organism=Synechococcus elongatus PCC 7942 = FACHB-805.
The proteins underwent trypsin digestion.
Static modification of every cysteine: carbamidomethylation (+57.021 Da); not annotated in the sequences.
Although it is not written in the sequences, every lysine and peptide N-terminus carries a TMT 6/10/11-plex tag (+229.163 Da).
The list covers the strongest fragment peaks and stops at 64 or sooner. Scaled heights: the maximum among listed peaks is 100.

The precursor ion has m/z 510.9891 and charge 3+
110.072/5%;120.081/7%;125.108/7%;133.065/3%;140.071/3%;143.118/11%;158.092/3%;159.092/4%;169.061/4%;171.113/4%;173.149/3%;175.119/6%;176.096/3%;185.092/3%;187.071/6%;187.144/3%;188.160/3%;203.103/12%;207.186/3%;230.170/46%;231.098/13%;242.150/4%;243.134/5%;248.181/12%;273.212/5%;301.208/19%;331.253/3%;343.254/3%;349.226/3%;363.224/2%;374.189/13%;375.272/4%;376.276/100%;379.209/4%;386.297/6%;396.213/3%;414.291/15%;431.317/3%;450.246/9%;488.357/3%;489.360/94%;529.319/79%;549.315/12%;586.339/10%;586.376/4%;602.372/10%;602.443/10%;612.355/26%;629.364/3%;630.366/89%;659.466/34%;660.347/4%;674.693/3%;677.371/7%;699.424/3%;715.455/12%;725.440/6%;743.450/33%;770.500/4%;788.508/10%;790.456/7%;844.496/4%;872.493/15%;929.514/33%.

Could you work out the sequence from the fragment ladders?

The precursor has m/z 510.9891 and charge 3+, which gives a neutral mass of 1529.945 Da.

y ladder, starting at 19.018 for water plus a proton, read from the C-terminus:
y1 376.276: +357.258 = K(+229.16)
y2 489.360: +113.084 = L/I
y3 602.443: +113.083 = L/I
y4 659.466: +57.023 = G
y5 788.508: +129.042 = E
From the last y ion to the whole peptide (MH+): 742.44 = a gap, not read here

Start at 1.007 (a proton) and follow the b series from the N-terminus:
b1 301.208: +300.201 = A with the terminal +229.16
b2 414.291: +113.083 = L/I
b3 529.319: +115.028 = D
b4 630.366: +101.047 = T
b5 743.450: +113.084 = L/I
b6 872.493: +129.043 = E
b7 929.514: +57.021 = G
From the final b ion to the whole peptide (MH+ minus water): 583.43 = a gap, not read here

The matching peptide is AIDTLEGLLK; 1529.943 Da is its calculated mass. The steps do not tell L from I, so the letters chosen there are not shown by the ladders.

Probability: 99%
Labelled peaks: 376.276 [y1]; 489.360 [y2]; 630.366 [b4]; 529.319 [b3]; 230.170 [whole tag]; 659.466 [y4]; 743.450 [b5]; 929.514 [b7]; 612.355 [b4-H2O]; 301.208 [b1]; 872.493 [b6]; 414.291 [b2]; 715.455 [a5]; 143.118 [internal GL-CO]; 602.372 [a4]; 602.443 [y3]; 788.508 [y5]; 187.071 [internal EG]; 725.440 [b5-H2O]; 386.297 [a2]; 243.134 [internal LE]; 273.212 [a1]; 770.500 [y5-H2O]; 844.496 [a6]; 169.061 [internal EG-H2O]; 171.113 [internal GL]